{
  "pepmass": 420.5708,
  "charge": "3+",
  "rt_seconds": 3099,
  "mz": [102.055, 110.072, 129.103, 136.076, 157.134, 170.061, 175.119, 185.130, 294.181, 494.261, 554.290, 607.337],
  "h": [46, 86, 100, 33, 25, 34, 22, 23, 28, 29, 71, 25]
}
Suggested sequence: KAGPEAVLAEFK (90%)
PTMs: none; Molecular formula: C58H94N14O17; Theoretical neutral mass: 1258.6921 Da; Precursor error: -1.2 ppm; Intensity explained: 57%; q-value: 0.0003; Precursor neutral mass: 1258.691 Da
Marked peaks:
m/z 294.181: y2 +FK
m/z 494.261: y4 +AE
m/z 607.337: y5 +L
m/z 554.290: b6
m/z 129.103: y1-H2O
m/z 102.055: imm(E)

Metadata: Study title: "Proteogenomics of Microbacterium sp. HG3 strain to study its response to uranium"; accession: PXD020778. Sampled organism(s): Microbacterium sp. Sample conditions: strain: HG3. The proteins had been digested by trypsin. Instrument for these spectra: Q Exactive HF.